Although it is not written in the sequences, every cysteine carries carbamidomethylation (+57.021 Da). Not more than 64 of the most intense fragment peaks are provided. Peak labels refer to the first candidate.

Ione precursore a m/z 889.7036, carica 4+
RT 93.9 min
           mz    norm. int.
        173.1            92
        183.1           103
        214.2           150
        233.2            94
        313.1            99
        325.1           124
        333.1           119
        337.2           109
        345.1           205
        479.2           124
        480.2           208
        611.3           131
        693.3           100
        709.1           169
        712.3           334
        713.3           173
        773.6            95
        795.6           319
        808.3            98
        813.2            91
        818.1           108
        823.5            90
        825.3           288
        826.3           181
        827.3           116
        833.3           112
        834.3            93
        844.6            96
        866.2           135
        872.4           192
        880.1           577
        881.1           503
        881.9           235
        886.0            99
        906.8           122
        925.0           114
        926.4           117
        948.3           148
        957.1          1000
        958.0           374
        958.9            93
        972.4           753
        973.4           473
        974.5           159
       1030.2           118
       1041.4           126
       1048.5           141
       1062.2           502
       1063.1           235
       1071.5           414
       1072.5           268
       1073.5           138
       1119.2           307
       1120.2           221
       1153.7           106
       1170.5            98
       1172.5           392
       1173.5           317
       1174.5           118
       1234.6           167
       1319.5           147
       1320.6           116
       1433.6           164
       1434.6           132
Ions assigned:
* 333.1 = y3
* 480.2 = y4
* 611.3 = y5
* 712.3 = y6
* 825.3 = y7
* 972.4 = y8
* 1071.5 = y9
* 1172.5 = y10
* 1319.5 = y11
* 1433.6 = y12
* 214.2 = b2
* 313.1 = b3
* 813.2 = b7
* 926.4 = b8
* 1041.4 = b9
* 1170.5 = b10
* 844.6 = b14++
* 880.1 = b15++
* 957.1 = b17++
* 1062.2 = b19++
* 1119.2 = b20++
* 795.6 = b21+++
* 808.3 = y7-NH3
* 1234.6 = b22-NH3++ or b22-H2O++
* 713.3 = y6 isotope
* 826.3 = y7 isotope
* 973.4 = y8 isotope
* 1072.5 = y9 isotope
* 1173.5 = y10 isotope
* 1320.6 = y11 isotope
* 1434.6 = y12 isotope
First choice: VNVKNEEIDEM[Oxidation]IKEAPGPINFTVFLTMFGEK, confident, 99%
Modifications: oxidation on M11
Monoisotopic mass: 3554.7677 Da
Backbone bonds with an ion: 19 of 30
Observed mass: 3554.785 Da

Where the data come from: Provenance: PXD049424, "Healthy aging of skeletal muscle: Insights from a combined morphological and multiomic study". Source species: Homo sapiens. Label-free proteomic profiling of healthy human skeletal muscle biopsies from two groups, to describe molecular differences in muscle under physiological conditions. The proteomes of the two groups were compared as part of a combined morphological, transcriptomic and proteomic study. Cleaved with trypsin. The measurements used Orbitrap Fusion Lumos as the mass spectrometer and HCD for fragmentation. MS2 resolution: low (0.5 m/z tolerance).